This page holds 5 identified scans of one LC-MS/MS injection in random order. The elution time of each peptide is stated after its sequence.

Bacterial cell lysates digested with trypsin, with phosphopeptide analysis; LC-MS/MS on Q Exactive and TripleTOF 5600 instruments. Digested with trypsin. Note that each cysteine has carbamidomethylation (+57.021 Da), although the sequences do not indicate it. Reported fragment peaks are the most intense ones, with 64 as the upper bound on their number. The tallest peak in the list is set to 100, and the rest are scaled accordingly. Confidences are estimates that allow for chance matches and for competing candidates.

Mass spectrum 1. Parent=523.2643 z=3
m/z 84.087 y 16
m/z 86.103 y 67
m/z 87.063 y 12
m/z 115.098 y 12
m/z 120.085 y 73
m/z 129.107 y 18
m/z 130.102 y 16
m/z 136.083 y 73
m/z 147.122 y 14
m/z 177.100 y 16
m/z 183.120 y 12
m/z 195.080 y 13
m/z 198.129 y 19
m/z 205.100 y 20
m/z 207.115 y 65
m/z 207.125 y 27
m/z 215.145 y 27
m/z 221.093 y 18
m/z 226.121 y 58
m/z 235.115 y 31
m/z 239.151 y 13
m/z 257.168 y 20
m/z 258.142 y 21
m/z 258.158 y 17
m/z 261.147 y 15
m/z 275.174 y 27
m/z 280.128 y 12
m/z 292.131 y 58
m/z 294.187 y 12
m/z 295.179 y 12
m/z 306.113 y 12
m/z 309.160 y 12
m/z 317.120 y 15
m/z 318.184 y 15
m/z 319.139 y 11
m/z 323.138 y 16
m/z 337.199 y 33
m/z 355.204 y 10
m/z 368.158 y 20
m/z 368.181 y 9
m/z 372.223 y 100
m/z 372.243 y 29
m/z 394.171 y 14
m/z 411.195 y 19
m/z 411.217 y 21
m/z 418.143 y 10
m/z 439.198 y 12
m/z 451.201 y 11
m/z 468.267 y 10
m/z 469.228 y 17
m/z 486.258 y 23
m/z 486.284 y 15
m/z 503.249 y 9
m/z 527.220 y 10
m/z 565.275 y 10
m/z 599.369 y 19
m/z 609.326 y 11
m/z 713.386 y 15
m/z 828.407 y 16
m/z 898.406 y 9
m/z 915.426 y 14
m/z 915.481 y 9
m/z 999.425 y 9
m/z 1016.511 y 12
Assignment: AYGFITSDNLNPQK (0.99)
Marked peaks: 275.17 y2 +QK; 372.22 y3 +P; 486.26 y4 +N; 599.37 y5 +L; 713.39 y6 +N; 828.41 y7 +D; 915.43 y8 +S; 1016.51 y9 +T; 565.28 y10^2 +I; 235.12 b2 +AY; 292.13 b3 +G; 439.20 b4 +F; 258.14 y2-NH3; 355.20 y3-NH3; 469.23 y4-NH3; 898.41 y8-NH3; 207.12 a2; 318.18 int. GFI; 368.16 int. YGF
Eluted at 48.9 min

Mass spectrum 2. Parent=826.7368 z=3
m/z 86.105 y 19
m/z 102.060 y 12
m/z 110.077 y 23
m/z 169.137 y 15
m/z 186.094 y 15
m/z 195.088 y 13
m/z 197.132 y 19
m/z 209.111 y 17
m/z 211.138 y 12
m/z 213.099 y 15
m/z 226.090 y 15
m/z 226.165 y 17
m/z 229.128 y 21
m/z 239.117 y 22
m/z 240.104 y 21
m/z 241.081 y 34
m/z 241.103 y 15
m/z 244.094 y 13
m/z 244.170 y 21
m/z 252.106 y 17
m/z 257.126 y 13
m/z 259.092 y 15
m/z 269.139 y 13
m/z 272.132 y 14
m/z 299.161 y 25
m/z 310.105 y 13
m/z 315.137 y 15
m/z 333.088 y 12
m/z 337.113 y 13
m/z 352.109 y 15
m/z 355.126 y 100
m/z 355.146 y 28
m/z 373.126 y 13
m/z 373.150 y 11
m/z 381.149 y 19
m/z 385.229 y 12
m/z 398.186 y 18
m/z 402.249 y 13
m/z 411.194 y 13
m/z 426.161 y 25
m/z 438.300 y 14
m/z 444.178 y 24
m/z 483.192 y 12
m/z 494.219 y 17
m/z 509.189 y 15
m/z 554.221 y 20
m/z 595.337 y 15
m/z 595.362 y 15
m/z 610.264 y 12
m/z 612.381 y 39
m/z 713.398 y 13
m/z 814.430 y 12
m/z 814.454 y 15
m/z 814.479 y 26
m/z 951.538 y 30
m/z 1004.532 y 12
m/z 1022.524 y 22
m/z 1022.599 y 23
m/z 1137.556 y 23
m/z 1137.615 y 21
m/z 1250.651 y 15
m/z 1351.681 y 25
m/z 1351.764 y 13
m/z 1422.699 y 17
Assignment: EENAIQQENATIDAHTTPLINR (0.99)
Marked peaks: 402.25 y3 +INR; 612.38 y5 +PL; 814.48 y7 +TT; 951.54 y8 +H; 1022.60 y9 +A; 1137.62 y10 +D; 1250.65 y11 +I; 1351.76 y12 +T; 259.09 b2 +EE; 373.13 b3 +N; 444.18 b4 +A; 272.13 y2-NH3; 385.23 y3-NH3; 595.36 y5-NH3; 1004.53 y9-H2O; 241.08 b2-H2O; 355.13 b3-H2O; 426.16 b4-H2O; 411.19 int. AHTT
Eluted at 56.7 min

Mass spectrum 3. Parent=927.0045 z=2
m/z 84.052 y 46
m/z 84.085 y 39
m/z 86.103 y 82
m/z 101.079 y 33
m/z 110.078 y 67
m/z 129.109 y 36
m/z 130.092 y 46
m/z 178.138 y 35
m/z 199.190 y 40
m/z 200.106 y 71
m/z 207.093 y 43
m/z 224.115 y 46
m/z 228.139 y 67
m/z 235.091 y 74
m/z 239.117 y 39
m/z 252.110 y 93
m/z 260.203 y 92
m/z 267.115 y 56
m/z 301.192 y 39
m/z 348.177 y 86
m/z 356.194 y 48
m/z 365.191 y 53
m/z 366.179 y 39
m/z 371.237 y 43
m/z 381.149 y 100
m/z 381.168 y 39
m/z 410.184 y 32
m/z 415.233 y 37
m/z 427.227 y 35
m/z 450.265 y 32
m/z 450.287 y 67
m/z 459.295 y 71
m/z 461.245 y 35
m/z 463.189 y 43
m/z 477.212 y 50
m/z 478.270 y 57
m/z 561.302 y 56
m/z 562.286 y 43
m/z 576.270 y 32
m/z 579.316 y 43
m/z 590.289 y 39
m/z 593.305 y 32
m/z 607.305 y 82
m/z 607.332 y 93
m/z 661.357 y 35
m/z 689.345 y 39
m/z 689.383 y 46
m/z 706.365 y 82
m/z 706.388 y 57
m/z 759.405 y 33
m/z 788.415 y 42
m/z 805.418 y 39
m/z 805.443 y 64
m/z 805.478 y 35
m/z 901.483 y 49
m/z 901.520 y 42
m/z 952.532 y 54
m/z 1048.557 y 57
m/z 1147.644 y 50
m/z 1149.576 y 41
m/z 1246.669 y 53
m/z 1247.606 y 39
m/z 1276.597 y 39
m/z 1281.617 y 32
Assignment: LLNHEVVFSQNIAQLK (0.99)
Marked peaks: 260.20 y2 +LK; 459.30 y4 +AQ; 901.52 y8; 1048.56 y9 +F; 1147.64 y10 +V; 1246.67 y11 +V; 478.27 b4; 607.33 b5 +E; 706.39 b6 +V; 805.44 b7 +V; 952.53 b8 +F; 1281.62 b11 +SQN; 371.24 y3-NH3; 805.42 y14-NH3^2; 461.25 b4-NH3; 590.29 b5-NH3; 689.35 b6-NH3; 788.42 b7-NH3; 1149.58 b10-H2O; 450.29 a4; 579.32 a5; 356.19 int. QNI; 365.19 int. LNH; 366.18 int. HEV; 381.15 int. NHE; 427.23 int. QNIA; 477.21 int. FSQN
Eluted at 76.5 min

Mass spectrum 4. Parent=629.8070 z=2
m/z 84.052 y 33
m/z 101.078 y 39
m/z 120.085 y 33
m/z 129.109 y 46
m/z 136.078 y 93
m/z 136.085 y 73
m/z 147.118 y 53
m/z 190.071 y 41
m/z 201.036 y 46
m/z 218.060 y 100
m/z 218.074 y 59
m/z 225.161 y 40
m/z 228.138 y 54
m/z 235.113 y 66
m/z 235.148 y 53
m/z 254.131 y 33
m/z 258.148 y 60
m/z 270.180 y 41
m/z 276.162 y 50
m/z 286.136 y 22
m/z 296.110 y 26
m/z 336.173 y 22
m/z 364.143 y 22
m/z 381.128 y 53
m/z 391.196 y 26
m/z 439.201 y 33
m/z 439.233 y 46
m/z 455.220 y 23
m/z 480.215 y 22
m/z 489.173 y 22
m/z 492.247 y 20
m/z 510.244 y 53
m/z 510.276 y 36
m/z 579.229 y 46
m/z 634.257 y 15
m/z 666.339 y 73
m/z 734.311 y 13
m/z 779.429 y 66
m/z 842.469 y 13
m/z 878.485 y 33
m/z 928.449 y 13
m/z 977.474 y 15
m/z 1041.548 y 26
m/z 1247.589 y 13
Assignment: GCYVLGVAYEK (0.99)
Marked peaks: 147.12 y1 +K; 276.16 y2 +E; 439.23 y3 +Y; 510.24 y4 +A; 666.34 y6 +GV; 779.43 y7 +L; 878.49 y8 +V; 1041.55 y9 +Y; 218.06 b2 +GC; 381.13 b3 +Y; 258.15 y2-H2O; 492.25 y4-H2O; 190.07 a2; 228.14 int. GVA; 235.11 int. AY; 270.18 int. VLG; 391.20 int. GVAY; 136.08 Imm-Y
Eluted at 29.9 min

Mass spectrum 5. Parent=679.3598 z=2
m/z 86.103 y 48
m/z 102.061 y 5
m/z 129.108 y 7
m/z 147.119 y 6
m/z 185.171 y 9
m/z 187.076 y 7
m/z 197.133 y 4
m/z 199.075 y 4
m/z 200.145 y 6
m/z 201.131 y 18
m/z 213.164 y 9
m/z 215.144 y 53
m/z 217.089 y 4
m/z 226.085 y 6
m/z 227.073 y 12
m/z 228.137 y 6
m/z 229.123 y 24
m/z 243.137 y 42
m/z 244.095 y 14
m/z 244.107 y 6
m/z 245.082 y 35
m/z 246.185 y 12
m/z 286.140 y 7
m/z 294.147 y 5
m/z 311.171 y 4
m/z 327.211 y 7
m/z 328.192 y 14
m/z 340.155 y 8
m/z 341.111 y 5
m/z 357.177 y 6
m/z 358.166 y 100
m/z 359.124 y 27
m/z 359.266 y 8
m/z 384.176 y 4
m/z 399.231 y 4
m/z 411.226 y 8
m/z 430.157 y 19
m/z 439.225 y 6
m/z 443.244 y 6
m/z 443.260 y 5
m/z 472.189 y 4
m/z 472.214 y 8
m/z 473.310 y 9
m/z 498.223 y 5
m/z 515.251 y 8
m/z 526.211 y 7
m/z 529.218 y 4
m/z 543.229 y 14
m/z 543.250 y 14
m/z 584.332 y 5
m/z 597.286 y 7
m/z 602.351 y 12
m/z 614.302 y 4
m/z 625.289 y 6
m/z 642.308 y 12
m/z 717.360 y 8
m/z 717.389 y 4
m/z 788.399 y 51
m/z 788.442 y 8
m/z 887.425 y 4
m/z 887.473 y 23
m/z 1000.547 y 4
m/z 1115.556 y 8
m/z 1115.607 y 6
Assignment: LEDLVADENLVK (0.99)
Marked peaks: 246.19 y2 +VK; 359.27 y3 +L; 473.31 y4 +N; 602.35 y5 +E; 717.39 y6 +D; 788.40 y7 +A; 887.47 y8 +V; 1000.55 y9 +L; 1115.61 y10 +D; 243.14 b2 +LE; 358.17 b3 +D; 584.33 y5-H2O; 614.30 y11-NH3^2; 340.16 b3-H2O; 215.14 a2; 213.16 int. LV; 226.09 int. EN-H2O; 228.14 int. NL; 229.12 int. DL; 244.10 int. EN; 245.08 int. ED; 286.14 int. VAD; 328.19 int. DLV; 341.11 int. DEN-H2O; 357.18 int. ENL; 359.12 int. DEN; 399.23 int. DLVA; 430.16 int. ADEN
Eluted at 58.9 min